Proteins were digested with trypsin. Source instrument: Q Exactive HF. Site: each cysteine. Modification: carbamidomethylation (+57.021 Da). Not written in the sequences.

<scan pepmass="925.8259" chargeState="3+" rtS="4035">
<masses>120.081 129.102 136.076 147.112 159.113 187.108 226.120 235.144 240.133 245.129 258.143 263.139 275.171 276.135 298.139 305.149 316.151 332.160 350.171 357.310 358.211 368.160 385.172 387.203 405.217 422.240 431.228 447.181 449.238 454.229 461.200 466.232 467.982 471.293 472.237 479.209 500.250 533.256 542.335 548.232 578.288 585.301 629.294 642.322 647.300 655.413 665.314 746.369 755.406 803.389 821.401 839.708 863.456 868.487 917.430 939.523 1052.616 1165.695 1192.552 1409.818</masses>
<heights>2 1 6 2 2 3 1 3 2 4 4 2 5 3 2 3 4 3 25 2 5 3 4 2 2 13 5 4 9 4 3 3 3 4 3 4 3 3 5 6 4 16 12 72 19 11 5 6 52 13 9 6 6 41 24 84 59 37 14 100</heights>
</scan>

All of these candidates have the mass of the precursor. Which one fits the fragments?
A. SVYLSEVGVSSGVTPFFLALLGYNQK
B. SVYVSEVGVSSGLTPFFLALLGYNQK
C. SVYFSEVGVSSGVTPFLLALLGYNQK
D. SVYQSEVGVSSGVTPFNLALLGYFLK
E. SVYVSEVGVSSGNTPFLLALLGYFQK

Best fit: E
The b and y ion matches total 5 for A, 8 for B, 5 for C, 3 for D and 16 for E.

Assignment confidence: 0.99
Peak labels:
1409.82: y12
939.52: y8
642.32: y5
1052.62: y9
755.41: y6
868.49: y7
1165.70: y10
350.17: b3
647.30: b6-H2O
585.30: y4
422.24: y3
803.39: b8-H2O
655.41: internal PFLLAL
821.40: b8
449.24: b4
136.08: immonium Y
746.37: b7-H2O
275.17: y2
358.21: internal PFL
542.34: internal PFLLA
431.23: b4-H2O
665.31: b6
245.13: internal PF
316.15: internal VSE
258.14: y2-NH3
479.21: internal YVSE
471.29: internal PFLL
332.16: b3-H2O
187.11: b2
276.14: internal FQ
235.14: internal VY-CO
368.16: internal GYF
298.14: internal VSE-H2O
159.11: a2
263.14: internal VY
405.22: y3-NH3
120.08: immonium F
147.11: y1
129.10: y1-H2O